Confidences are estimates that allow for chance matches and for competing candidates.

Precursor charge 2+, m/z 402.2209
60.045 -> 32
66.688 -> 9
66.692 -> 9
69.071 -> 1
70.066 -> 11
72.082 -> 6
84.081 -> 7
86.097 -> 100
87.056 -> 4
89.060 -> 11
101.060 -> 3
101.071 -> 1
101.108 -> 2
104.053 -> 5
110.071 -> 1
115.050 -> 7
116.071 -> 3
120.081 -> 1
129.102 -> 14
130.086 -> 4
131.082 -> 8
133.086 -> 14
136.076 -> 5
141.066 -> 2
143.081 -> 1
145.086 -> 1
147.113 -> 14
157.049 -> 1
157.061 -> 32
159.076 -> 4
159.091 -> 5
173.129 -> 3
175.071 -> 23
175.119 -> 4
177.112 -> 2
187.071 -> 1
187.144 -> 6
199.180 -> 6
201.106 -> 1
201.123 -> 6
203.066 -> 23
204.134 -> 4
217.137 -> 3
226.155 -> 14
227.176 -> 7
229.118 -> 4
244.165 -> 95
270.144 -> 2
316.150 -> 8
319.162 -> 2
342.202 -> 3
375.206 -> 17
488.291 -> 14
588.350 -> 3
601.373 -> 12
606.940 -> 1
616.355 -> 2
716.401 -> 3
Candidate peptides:
  SDILMPK	99%
PTMs: none
Monoisotopic mass: 802.4259 Da
Precursor error: +1.7 ppm
Explained intensity: 72%
Source protein: Conserved hypothetical cytosolic protein (CCNA_03401, A0A0H3CET9)
Protein positions: 2-8
Species: Caulobacter vibrioides
Neutral mass: 802.427 Da
Explained peaks:
ion	m/z
y1	147.11
y2	244.17
y3	375.21
y4	488.29
y5	601.37
y6	716.40
b2	203.07
b3	316.15
y1-H2O	129.10
y1-NH3	130.09
y2-H2O	226.16
a1	60.05
a2	175.07
int IL-CO	199.18
int DI-CO	201.12
int IL	227.18
int DI	229.12
int DIL	342.20
immonium P	70.07
immonium K-NH3	84.08
immonium L/I	86.10
immonium K	101.11
immonium M	104.05

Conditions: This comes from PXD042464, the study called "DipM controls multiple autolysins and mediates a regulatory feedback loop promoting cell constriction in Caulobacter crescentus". Sample: Caulobacter vibrioides. Sample conditions: strain: NA1000 derivative; material: cells; extract: anti-FLAG co-immunoprecipitation after formaldehyde crosslinking. Digestion was done with trypsin. Instrument and fragmentation method: Q Exactive Plus, HCD.